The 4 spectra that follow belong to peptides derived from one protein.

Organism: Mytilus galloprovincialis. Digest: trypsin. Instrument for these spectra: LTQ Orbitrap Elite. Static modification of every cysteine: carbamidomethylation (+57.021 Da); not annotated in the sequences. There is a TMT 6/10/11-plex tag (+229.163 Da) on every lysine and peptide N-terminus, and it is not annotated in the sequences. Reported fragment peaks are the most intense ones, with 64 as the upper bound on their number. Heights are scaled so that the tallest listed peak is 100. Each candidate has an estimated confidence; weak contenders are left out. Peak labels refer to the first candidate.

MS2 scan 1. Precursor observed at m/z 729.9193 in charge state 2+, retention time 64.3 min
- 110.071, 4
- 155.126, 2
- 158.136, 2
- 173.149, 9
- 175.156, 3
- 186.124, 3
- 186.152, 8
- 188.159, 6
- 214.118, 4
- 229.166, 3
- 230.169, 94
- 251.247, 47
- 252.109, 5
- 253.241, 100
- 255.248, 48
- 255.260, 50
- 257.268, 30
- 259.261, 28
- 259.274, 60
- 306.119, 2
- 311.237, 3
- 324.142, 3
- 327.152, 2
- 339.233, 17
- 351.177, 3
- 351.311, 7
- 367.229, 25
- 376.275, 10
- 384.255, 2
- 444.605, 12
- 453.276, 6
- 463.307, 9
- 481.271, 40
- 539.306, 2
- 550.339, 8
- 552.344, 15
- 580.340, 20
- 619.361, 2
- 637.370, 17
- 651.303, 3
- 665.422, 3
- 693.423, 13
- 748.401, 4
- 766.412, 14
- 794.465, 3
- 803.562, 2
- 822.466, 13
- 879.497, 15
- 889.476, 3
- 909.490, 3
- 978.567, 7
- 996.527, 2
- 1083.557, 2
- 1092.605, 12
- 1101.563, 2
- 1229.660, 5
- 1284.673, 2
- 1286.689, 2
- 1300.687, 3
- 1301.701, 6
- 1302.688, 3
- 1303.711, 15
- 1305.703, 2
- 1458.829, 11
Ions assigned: 376.275 y_1 +K | 463.307 y_2 +S | 550.339 y_3 +S | 637.370 y_4 +S | 766.412 y_5 +E | 879.497 y_6 +L | 978.567 y_7 +V | 1092.605 y_8 +N | 367.229 b_1 +H | 481.271 b_2 +N | 580.340 b_3 +V | 693.423 b_4 +L | 822.466 b_5 +E | 909.490 b_6 +S | 996.527 b_7 +S | 1083.557 b_8 +S | 619.361 y_4-H2O | 748.401 y_5-H2O | 339.233 a_1 | 453.276 a_2 | 552.344 a_3 | 794.465 a_5 | 1458.829 p | 110.071 imm. H | 230.169 intact tag
Sequence: HNVLESSSK (confidence 0.99)

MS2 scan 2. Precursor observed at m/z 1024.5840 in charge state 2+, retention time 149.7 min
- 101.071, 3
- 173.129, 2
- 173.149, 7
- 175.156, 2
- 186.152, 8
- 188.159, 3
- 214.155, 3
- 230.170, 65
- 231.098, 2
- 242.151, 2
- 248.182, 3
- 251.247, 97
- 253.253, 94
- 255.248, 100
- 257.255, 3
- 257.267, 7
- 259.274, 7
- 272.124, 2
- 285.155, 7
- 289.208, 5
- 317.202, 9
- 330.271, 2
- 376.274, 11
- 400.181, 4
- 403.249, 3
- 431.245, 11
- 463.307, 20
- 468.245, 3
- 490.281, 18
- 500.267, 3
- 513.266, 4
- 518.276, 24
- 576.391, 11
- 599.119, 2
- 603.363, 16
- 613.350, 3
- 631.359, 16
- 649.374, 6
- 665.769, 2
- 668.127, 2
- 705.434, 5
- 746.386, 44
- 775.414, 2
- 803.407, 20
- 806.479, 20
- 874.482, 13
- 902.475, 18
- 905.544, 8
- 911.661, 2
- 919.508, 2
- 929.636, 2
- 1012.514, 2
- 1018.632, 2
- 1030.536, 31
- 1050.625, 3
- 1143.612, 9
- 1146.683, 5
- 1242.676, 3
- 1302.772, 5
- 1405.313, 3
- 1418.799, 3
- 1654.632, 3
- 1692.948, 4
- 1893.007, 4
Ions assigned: 376.274 y_1 +K | 463.307 y_2 +S | 576.391 y_3 +L | 705.434 y_4 +E | 806.479 y_5 +T | 905.544 y_6 +V | 1018.632 y_7 +I | 1146.683 y_8 +Q | 1302.772 y_10 +GV | 317.202 b_1 +S | 431.245 b_2 +N | 518.276 b_3 +S | 631.359 b_4 +L | 746.386 b_5 +D | 803.407 b_6 +G | 902.475 b_7 +V | 1030.536 b_8 +Q | 1143.612 b_9 +I | 1242.676 b_10 +V | 500.267 b_3-H2O | 613.350 b_4-H2O | 1012.514 b_8-H2O | 289.208 a_1 | 403.249 a_2 | 490.281 a_3 | 603.363 a_4 | 775.414 a_6 | 874.482 a_7 | 272.124 internal DGV | 285.155 internal GVQ | 400.181 internal DGVQ | 101.071 imm. Q | 230.170 intact tag
Sequence: SNSLDGVQIVTELSK (confidence 0.99)

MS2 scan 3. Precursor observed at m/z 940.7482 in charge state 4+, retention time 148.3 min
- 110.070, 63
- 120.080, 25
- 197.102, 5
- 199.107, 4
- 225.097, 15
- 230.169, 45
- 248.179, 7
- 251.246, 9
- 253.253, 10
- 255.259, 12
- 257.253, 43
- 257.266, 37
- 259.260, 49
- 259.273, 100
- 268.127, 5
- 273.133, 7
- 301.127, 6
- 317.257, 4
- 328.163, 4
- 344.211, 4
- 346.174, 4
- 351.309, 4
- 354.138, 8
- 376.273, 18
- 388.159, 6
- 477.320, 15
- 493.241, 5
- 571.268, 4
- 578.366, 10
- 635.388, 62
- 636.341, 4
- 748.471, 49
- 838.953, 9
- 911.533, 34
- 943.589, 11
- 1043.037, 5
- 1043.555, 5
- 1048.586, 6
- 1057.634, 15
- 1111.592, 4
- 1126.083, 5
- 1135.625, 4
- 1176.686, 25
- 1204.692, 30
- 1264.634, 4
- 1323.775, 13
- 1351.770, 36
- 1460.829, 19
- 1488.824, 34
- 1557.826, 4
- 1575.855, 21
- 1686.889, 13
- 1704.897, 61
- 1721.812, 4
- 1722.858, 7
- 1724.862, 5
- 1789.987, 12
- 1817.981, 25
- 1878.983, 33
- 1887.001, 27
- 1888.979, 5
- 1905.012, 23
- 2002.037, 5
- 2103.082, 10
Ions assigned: 376.273 y_1 +K | 477.320 y_2 +T | 578.366 y_3 +T | 635.388 y_4 +G | 748.471 y_5 +I | 911.533 y_6 +Y | 1048.586 y_7 +H | 1135.625 y_8 +S | 344.211 b_1 +N | 943.589 b_4 +LKE | 1057.634 b_5 +N | 1204.692 b_6 +F | 1351.770 b_7 +F | 1488.824 b_8 +H | 1575.855 b_9 +S | 1704.897 b_10 +E | 1817.981 b_11 +I | 1905.012 b_12 +S | 1686.889 b_10-H2O | 1887.001 b_12-H2O | 1043.555 b_14-NH3^2+ | 1323.775 a_7 | 1460.829 a_8 | 1789.987 a_11 | 197.102 internal HS-CO | 199.107 internal PT | 225.097 internal HS | 273.133 internal HY-CO | 301.127 internal HY | 328.163 internal PTF-H2O | 346.174 internal PTF | 354.138 internal HSE | 388.159 internal SHY | 493.241 internal PTFF | 110.070 imm. H | 120.080 imm. F | 230.169 intact tag
Sequence: NLKENFFHSEISPTFFVESHYIGTTK (confidence 0.99)

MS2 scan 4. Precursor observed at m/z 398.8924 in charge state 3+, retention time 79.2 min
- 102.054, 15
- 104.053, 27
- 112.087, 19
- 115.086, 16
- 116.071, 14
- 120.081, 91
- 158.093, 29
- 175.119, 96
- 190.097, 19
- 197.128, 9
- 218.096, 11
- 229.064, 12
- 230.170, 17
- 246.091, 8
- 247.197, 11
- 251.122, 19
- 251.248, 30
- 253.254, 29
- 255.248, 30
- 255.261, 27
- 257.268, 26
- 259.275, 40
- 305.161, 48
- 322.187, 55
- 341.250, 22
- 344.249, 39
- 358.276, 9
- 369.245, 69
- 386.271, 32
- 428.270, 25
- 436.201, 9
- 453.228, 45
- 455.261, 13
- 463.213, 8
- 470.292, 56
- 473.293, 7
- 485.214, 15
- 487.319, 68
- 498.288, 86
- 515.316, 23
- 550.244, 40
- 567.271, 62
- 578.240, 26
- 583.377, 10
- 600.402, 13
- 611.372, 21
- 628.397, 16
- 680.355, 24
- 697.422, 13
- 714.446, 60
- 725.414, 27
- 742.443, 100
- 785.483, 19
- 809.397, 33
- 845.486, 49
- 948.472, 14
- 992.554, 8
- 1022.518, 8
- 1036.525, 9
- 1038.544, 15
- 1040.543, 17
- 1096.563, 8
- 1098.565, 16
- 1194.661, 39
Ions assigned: 175.119 y_1 +R | 322.187 y_2 +F | 453.228 y_3 +M | 567.271 y_4 +N | 680.355 y_5 +L | 809.397 y_6 +E | 386.271 b_1 +R | 515.316 b_2 +E | 628.397 b_3 +L | 742.443 b_4 +N | 158.093 y_1-NH3 | 305.161 y_2-NH3 | 436.201 y_3-NH3 | 550.244 y_4-NH3 | 498.288 b_2-NH3 | 611.372 b_3-NH3 | 725.414 b_4-NH3 | 358.276 a_1 | 487.319 a_2 | 600.402 a_3 | 714.446 a_4 | 1194.661 p | 218.096 internal NM-CO | 246.091 internal NM | 102.054 imm. E | 104.053 imm. M | 112.087 imm. R-NH3 | 120.081 imm. F | 230.170 intact tag
Sequence: RELNMFR (confidence 0.99)

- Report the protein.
  Vitellogenin (MGAL_10B083961, A0A8B6F3S5).